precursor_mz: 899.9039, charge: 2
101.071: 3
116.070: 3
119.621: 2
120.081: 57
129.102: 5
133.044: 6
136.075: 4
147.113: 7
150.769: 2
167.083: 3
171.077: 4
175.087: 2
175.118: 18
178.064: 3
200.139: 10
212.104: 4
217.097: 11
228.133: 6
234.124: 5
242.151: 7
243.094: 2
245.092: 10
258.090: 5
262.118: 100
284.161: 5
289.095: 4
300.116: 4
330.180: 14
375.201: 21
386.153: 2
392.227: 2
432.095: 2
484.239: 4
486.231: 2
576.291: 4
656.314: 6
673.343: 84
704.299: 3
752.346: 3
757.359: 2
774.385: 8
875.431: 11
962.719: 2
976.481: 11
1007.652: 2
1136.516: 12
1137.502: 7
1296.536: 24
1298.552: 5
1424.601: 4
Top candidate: FNIQC(cam)C(cam)TTTPC(cam)QLR
Confidence: firm
Runners-up: none in contention
Calculated monoisotopic mass: 1797.7960 Da
Matched intensity: 80%
Cleavages seen: 10 of 13
Protein match: Uncharacterized protein (DASC09_042660, A0AAV5QQE0)
Fragment ions: y1 +R = 175.118, y4 +C(cam)QL = 576.291, y5 +P = 673.343, y6 +T = 774.385, y7 +T = 875.431, y8 +T = 976.481, y9 +C(cam) = 1136.516, y10 +C(cam) = 1296.536, y11 +Q = 1424.601, b2 +FN = 262.118, b3 +I = 375.201, y5-17 = 656.314, y6-17 = 757.359, b2-17 = 245.092, b4-17 = 486.231, a2 = 234.124, int(NI-28) = 200.139, int(NI) = 228.133, int(IQ) = 242.151, int(PC(cam)) = 258.090, int(QC(cam)) = 289.095, Imm-Q = 101.071, Imm-F = 120.081, Imm-C(cam) = 133.044

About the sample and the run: The analysed material came from Saccharomycopsis capsularis. The study asks whether the conserved tRNA-Leu(CAG) gene in Saccharomycopsis yeasts contributes to translation of CUG codons as leucine, particularly in sporulation genes. This dataset holds proteomic peak lists from wild-type S. capsularis grown under sporulation conditions, used to detect the amino acid at CUG codon sites. Sample conditions: strain: Y-17639; genotype: wild type; material: cells; medium: YM agar; time: 24 days; condition: sporulation. Proteolysis was carried out with trypsin. Data were collected on Q Exactive. Multiply charged fragments may be listed at their singly charged m/z, since the data were charge-deconvoluted.